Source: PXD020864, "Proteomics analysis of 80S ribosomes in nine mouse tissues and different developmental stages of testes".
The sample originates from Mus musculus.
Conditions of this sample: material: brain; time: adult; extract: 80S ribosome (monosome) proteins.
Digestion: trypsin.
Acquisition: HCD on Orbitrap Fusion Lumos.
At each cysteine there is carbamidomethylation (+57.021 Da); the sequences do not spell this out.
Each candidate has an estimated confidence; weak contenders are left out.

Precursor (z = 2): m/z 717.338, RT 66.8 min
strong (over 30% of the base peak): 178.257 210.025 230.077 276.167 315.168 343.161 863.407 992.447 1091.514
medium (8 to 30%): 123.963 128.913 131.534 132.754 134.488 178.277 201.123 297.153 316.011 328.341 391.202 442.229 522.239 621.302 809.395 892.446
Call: [Carbamyl]-ADIVENQVMDTR
Est. probability: 85%
Other contenders: something unlisted - 15%
Molecular formula: C57H96N18O23S | Monoisotopic mass: 1432.6616 Da | Backbone bonds with an ion: 7 of 11 | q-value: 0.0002 | Protein match: Glutathione S-transferase Mu 1 (Gstm1, P10649) | Residues: 97-108 | Species: Mus musculus | Measured neutral mass: 1432.661 Da | Stretches of unproven order: A1-D2, N6-Q7, M9-D10, T11-R12
Peak identities: 230.077 [b2] | 276.167 [y2] | 315.168 [a3] | 343.161 [b3] | 442.229 [b4] | 522.239 [y4] | 621.302 [y5] | 863.407 [y7] | 992.447 [y8] | 1091.514 [y9]